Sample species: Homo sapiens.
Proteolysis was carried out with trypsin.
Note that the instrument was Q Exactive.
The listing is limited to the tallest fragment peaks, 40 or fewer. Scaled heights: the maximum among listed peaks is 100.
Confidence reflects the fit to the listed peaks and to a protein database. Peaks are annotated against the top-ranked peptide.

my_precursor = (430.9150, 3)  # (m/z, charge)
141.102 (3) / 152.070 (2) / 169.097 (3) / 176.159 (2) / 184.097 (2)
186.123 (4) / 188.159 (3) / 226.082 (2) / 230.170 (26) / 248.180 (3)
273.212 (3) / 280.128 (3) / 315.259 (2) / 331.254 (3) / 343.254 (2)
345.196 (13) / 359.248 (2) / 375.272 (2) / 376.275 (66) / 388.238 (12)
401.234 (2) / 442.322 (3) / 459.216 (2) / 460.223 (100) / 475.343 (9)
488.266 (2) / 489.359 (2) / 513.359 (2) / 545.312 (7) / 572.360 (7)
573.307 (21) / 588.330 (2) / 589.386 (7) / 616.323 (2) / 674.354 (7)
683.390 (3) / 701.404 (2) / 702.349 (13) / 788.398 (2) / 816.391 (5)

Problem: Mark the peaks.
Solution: 376.275 = y(1); 475.343 = y(2); 589.386 = y(3); 345.196 = b(1); 460.223 = b(2); 573.307 = b(3); 702.349 = b(4); 816.391 = b(5); 359.248 = y(1)-NH3; 572.360 = y(3)-NH3; 701.404 = y(4)-NH3; 545.312 = a(3); 674.354 = a(4); 788.398 = a(5); 230.170 = whole tag

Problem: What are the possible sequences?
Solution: [+229.1629]-DDLENVK[+229.1629] (confidence 99%)

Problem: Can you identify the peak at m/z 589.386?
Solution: m/z 589.386 corresponds to y(3), i.e. the last 3 residues (NVK), charge 1+.

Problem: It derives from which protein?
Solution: Integrin beta-1 (ITGB1, P05556), residues 157 to 163.

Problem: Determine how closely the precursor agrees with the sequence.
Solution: Referenced to the computed m/z of 430.9150, the error is -0.1 ppm.

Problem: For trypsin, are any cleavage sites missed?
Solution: Missed sites: 0.